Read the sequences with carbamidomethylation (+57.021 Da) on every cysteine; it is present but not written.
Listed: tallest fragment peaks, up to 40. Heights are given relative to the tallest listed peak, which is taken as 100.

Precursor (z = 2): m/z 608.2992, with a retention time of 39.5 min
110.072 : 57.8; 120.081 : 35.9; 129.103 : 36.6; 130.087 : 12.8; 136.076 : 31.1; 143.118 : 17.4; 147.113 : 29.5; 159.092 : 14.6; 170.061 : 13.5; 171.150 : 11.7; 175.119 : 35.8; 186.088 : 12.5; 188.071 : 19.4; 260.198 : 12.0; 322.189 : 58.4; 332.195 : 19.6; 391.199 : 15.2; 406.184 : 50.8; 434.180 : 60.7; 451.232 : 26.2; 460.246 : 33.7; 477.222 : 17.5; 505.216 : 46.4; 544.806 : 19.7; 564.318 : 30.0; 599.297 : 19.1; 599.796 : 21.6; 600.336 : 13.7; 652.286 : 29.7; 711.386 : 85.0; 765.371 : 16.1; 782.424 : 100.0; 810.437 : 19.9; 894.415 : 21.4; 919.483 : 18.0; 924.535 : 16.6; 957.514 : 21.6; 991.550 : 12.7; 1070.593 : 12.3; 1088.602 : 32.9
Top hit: (-17.03)-QGQHAFIEFR (99%)
Mods: cyclisation to pyroglutamate on the N-terminus
Monoisotopic mass: 1214.5833 Da
Mass error: +0.5 ppm
Intensity explained: 67%
Bond coverage: 7 of 9
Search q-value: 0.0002
Neutral mass: 1214.584 Da
Order not shown by the fragments: Q1-Q3
Ion assignments:
110.072 : 57.8 H immonium; 120.081 : 35.9 F immonium; 129.103 : 36.6 none; 130.087 : 12.8 none; 136.076 : 31.1 none; 143.118 : 17.4 none; 147.113 : 29.5 none; 159.092 : 14.6 none; 170.061 : 13.5 none; 171.150 : 11.7 none; 175.119 : 35.8 y1; 186.088 : 12.5 int(GQ); 188.071 : 19.4 none; 260.198 : 12.0 none; 322.189 : 58.4 y2; 332.195 : 19.6 none; 391.199 : 15.2 none; 406.184 : 50.8 a4; 434.180 : 60.7 b4; 451.232 : 26.2 y3; 460.246 : 33.7 y7++; 477.222 : 17.5 a5; 505.216 : 46.4 b5; 544.806 : 19.7 none; 564.318 : 30.0 y4; 599.297 : 19.1 precursor-H2O++; 599.796 : 21.6 precursor-H2O++ isotope; 600.336 : 13.7 none; 652.286 : 29.7 b6; 711.386 : 85.0 y5; 765.371 : 16.1 b7; 782.424 : 100.0 y6; 810.437 : 19.9 none; 894.415 : 21.4 b8; 919.483 : 18.0 y7; 924.535 : 16.6 none; 957.514 : 21.6 none; 991.550 : 12.7 none; 1070.593 : 12.3 none; 1088.602 : 32.9 none
Another precursor seems to contribute: KPEQIVDFLK, charge 2, m/z 608.85; its peaks: y1 147.113, y2 260.198, b7 810.437, b8 957.514, y8 991.550, b9 1070.593, y9 1088.602

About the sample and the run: Proteolysis: trypsin. Measured on Orbitrap Fusion Lumos (HCD).